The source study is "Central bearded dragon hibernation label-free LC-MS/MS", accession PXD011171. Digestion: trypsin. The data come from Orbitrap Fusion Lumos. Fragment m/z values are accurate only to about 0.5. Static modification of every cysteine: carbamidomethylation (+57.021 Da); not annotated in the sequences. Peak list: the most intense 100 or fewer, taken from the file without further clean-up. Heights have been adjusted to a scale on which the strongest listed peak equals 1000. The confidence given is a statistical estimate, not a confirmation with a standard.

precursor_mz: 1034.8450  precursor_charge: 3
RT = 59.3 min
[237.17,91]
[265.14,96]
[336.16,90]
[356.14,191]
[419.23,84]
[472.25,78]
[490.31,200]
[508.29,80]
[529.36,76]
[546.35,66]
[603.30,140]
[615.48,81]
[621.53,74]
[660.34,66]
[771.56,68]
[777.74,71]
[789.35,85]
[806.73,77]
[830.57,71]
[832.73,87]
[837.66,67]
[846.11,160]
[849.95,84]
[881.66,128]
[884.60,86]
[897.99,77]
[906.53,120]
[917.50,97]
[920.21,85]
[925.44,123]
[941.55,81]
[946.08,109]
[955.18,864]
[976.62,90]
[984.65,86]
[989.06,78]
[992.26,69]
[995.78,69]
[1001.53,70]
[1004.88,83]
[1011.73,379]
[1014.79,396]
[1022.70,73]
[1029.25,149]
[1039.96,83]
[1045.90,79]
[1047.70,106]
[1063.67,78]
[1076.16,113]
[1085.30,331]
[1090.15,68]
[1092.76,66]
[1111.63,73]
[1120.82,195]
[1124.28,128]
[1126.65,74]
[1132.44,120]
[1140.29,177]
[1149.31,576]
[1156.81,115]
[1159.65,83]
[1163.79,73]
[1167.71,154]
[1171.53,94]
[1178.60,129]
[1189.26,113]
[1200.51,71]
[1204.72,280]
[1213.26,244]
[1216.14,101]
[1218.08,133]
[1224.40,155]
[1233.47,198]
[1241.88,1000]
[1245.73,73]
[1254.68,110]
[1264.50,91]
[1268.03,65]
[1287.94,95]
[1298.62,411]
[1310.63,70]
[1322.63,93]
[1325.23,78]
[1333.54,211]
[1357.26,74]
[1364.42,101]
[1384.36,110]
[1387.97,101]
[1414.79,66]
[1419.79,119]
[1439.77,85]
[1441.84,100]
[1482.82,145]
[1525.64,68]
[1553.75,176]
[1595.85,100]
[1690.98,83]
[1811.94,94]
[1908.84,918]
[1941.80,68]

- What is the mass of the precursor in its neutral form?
  3101.513 Da, i.e. (m/z − 1.00728) × 3.

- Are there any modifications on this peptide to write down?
  None to report.

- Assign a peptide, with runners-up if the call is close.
  TYATALGQGAFLPSELCLQRPETEIHAE, 99%

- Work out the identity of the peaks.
  356.14 = y3, 925.44 = y8, 1322.63 = y11, 1482.82 = y12, 1595.85 = y13, 1811.94 = y15, 906.53 = y15^2, 1908.84 = y16, 955.18 = y16^2, 1085.30 = y18^2, 1120.82 = y19^2, 1149.31 = y20^2, 1213.26 = y21^2, 1241.88 = y22^2, 1298.62 = y23^2, 1333.54 = y24^2, 1384.36 = y25^2, 1419.79 = y26^2, 265.14 = b2, 336.16 = b3, 508.29 = b5, 621.53 = b6, 946.08 = y16-H2O^2, 1076.16 = y18-H2O^2, 1111.63 = y19-H2O^2, 1140.29 = y20-H2O^2, 419.23 = b4-H2O, 490.31 = b5-H2O, 603.30 = b6-H2O, 660.34 = b7-H2O, 789.35 = b8-NH3, 237.17 = a2, 1011.73 = y17^2 or b19^2